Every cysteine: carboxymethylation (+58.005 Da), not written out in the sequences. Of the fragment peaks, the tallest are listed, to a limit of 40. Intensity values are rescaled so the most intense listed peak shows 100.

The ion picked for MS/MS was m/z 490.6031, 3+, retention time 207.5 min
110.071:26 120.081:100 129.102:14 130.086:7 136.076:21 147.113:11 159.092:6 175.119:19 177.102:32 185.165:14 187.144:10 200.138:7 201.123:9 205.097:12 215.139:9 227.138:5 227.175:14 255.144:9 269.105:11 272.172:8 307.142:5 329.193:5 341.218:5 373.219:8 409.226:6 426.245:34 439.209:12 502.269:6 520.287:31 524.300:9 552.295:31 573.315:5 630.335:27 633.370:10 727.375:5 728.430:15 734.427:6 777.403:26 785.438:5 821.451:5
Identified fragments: 120.081 imm. F, 520.287 y4, 552.295 b5, 110.071 imm. H, 175.119 y1, 439.209 b4, 269.105 b2, 633.370 y5, 187.144 internal TL-28, 215.139 internal TL, 255.144 y2-17, 524.300 a5, 272.172 y2, 373.219 y3, 821.451 y7
Possible identities:
1. HMLGLPSTLFTPR | very strong
Elemental formula: C67H108N18O17S
Calculated mass: 1468.7861 Da
Mass error: +1.0 ppm
Intensity explained: 49%
Backbone bonds with an ion: 9 of 12
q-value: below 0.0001
Residues whose order the peaks leave open: H1-M2, L3-G4, S7-T8

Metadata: The study covers Callithrix jacchus and Mus musculus. Sample conditions: health: normal; time: adult; extract: postsynaptic density fraction. The digesting enzyme was trypsin. MS/MS on Q Exactive HF-X, fragmentation by HCD.